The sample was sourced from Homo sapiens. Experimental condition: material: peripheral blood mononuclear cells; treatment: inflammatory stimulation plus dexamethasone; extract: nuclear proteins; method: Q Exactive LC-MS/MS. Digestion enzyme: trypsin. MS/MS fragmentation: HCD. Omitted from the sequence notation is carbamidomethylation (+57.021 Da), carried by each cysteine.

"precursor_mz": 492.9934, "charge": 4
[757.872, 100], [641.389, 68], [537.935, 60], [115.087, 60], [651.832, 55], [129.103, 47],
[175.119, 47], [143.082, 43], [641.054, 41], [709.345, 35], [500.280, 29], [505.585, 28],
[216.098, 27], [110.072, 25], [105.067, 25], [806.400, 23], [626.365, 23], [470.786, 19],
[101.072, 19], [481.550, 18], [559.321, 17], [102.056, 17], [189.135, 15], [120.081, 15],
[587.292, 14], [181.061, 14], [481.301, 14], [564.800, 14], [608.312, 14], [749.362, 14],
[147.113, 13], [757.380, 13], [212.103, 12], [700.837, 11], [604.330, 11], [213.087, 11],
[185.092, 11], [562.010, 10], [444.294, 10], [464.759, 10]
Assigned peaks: 101.072 = immonium Q | 102.056 = immonium E | 115.087 = a2 | 143.082 = b2 | 175.119 = y1 | 185.092 = internal PN(deam)-CO | 212.103 = b3-H2O | 213.087 = internal PN(deam) | 216.098 = internal SQ | 464.759 = y7 2+ | 500.280 = y8 2+ | 505.585 = y13 3+ | 537.935 = y14 3+ | 564.800 = y9 2+ | 587.292 = y4 | 608.312 = y10 2+ | 651.832 = y11 2+ | 700.837 = y12-NH3 2+ | 709.345 = y12 2+ | 749.362 = y13-NH3 2+ | 757.872 = y13 2+ | 806.400 = y14 2+
Possible peptides:
#1 AASQPPN(deam)SSEAGRKPWER | 0.99
Chemical formula: C83H129N27O29
Monoisotopic mass: 1967.9450 Da
Precursor error: -0.2 ppm
Share of listed intensity explained: 62%
Protein match: Ena/VASP-like protein (EVL, Q9UI08)
Location: 311-328
Protein's organism: Homo sapiens
Measured neutral mass: 1967.944 Da